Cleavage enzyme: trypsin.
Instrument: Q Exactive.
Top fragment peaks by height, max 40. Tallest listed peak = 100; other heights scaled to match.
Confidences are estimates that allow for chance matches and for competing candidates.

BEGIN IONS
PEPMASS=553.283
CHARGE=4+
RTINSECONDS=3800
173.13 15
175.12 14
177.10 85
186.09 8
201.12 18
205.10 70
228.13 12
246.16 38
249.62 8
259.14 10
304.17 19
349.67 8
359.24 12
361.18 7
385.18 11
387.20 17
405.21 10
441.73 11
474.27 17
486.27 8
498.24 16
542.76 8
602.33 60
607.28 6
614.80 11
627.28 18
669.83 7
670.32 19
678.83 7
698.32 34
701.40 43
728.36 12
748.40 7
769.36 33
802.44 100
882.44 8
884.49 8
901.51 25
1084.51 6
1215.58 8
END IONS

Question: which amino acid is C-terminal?
Residue: arginine (R).

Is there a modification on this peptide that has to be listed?
Nope.

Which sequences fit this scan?
1. IGQNLKETLESDLAAEHDAR (confidence 99%)

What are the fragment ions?
y1 +R (175.12); y2 +A (246.16); y3 +D (361.18); y4 +H (498.24); y4²⁺ (249.62); y5 +E (627.28); y6 +A (698.32); y6²⁺ (349.67); y7 +A (769.36); y7²⁺ (385.18); y8 +L (882.44); y8²⁺ (441.73); y10 +SD (1084.51); y10²⁺ (542.76); y11²⁺ +E (607.28); b8 (884.49)
Apparently also in the isolation window: GFVTVQDALR, 2+, precursor 553.30. Ions: b2 (205.10); b3 (304.17); y3 (359.24); b4 (405.21); y4 (474.27); y5 (602.33); y6 (701.40); y7 (802.44); y8 (901.51)